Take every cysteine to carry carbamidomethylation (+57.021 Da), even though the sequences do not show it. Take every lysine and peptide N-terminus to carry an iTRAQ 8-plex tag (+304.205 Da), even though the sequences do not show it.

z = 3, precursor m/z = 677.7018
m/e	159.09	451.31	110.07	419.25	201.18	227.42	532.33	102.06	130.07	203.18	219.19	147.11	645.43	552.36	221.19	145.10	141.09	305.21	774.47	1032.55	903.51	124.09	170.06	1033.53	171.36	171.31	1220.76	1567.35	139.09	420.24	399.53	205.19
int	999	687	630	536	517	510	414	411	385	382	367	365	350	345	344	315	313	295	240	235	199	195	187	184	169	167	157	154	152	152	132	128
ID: NLLEEEWNFTK - 99%
Modifications: only the fixed ones
Formula: C79[13C]14H143N21[15N]2O27
Monoisotopic mass: 2030.0934 Da
Bonds covered: 8 of 10
Interpreted peaks: 102.06 imm E | 159.09 imm W | 305.21 tag ion | 419.25 b1 | 451.31 y1 | 532.33 b2 | 552.36 y2 | 645.43 b3 | 774.47 b4 | 903.51 b5 | 1032.55 b6

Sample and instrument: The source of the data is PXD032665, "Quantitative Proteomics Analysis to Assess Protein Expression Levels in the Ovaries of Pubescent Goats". Source organism: Capra hircus. The sample: strain: Anhui white goat; material: ovary; itraq mix: prepubertal and pubertal ovaries. Digestion was done with trypsin. MS instrument: Q Exactive HF.